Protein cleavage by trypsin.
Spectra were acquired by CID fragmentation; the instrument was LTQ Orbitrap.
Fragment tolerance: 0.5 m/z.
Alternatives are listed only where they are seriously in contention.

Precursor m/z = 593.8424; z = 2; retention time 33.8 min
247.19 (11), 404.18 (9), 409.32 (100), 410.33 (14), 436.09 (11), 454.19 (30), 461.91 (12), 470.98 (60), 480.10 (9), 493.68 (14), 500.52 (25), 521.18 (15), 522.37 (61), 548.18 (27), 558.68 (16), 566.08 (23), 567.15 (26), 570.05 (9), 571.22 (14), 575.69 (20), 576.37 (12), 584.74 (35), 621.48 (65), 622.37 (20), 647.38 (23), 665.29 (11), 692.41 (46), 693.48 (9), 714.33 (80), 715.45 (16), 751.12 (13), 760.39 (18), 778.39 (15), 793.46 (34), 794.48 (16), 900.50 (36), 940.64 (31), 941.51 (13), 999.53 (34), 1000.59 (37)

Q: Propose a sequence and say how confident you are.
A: FVFTAVLPHR
Match probability: 0.99
Could also be: none close

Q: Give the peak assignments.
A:
247.19 b2
409.32 y3
410.33 y3 M+1
470.98 y8²⁺
522.37 y4
584.74 precursor-H2O²⁺
621.48 y5
622.37 y5 M+1
647.38 b6-H2O
665.29 b6
692.41 y6
693.48 y6 M+1
760.39 b7-H2O
778.39 b7
793.46 y7
794.48 y7 M+1
940.64 y8
941.51 y8 M+1

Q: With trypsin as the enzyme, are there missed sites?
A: Zero missed sites.